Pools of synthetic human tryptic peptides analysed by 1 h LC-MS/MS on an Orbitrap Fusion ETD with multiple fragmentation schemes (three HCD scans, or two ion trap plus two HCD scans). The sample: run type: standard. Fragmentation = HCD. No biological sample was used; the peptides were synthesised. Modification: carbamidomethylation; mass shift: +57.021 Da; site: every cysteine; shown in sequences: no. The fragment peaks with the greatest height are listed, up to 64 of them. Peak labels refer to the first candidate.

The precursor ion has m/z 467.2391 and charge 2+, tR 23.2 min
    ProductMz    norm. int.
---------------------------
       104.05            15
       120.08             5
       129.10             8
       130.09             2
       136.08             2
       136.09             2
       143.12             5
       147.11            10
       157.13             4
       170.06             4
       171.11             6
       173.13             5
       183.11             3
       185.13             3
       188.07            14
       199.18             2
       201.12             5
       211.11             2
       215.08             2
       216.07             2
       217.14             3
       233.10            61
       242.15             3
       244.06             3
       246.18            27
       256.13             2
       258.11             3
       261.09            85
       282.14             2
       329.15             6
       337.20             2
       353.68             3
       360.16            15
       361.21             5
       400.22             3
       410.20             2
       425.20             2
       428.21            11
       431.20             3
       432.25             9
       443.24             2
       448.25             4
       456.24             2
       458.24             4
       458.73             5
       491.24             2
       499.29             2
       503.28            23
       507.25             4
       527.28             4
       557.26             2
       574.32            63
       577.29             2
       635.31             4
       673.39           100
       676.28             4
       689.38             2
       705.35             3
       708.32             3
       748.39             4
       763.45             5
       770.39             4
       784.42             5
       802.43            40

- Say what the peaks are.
  y1 +K (147.11), y2 +V (246.18), y3 +D (361.21), y4 +A (432.25), y5 +A (503.28), y6 +A (574.32), y7 +V (673.39), y7^2 (337.20), y8 +E (802.43), b2 +ME (261.09), b3 +V (360.16), b4 +A (431.20), y1-18 (129.10), y1-17 (130.09), y8-18 (784.42), a2 (233.10), precursor-18^2 (458.24), precursor-17^2 (458.73), int VA-28 (143.12), int VA (171.11), int VAA (242.15), int AAD (258.11), int AAAD (329.15), imm M (104.05)

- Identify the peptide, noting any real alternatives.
  * MEVAAADVK, almost certain, 99%

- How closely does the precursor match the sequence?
  Calculated m/z 467.2391 implies an error of -0.1 ppm.